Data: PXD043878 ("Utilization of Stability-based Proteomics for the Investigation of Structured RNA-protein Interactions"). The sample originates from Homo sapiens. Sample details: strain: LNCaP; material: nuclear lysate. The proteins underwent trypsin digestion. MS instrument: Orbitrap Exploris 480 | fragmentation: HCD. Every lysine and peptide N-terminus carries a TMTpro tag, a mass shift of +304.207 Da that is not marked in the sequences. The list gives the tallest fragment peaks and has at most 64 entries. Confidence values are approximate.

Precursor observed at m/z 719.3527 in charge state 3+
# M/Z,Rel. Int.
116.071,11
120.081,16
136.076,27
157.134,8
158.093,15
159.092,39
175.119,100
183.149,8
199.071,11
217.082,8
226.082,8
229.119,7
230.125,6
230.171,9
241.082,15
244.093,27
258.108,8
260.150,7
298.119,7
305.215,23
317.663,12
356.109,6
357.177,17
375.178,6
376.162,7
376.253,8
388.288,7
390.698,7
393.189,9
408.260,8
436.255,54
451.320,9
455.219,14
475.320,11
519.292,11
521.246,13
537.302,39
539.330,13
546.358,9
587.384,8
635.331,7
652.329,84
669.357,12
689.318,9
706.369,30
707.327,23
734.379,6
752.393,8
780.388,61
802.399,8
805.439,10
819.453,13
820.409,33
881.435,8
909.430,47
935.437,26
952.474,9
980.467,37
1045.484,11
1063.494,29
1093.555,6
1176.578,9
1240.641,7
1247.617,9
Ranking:
1. MTDQEAIQDLWQW[Dioxidation]R: 90%
PTMs: dioxidation on W13; From protein: Nucleophosmin (NPM1, P06748); Neutral mass: 2155.036 Da
Explained peaks: y1-NH3 158.093, imm W 159.092, y1 175.119, internal-TD-H2O 199.071, internal-TD 217.082, internal-DL 229.119, internal-DQ 244.093, internal-QE 258.108, cleaved tag 305.215, internal-IQD 357.177, y2-H2O 375.178, y2-NH3 376.162, y2 393.189, a1 408.260, b1 436.255, b2-H2O 519.292, y3 521.246, b2 537.302, b3 652.329, y4-H2O 689.318, y4 707.327, a4 752.393, b4 780.388, y5 820.409, a5 881.435, b5 909.430, y6 935.437, a6 952.474, b6 980.467, y7-H2O 1045.484, y7 1063.494, b7 1093.555, y8 1176.578, y9 1247.617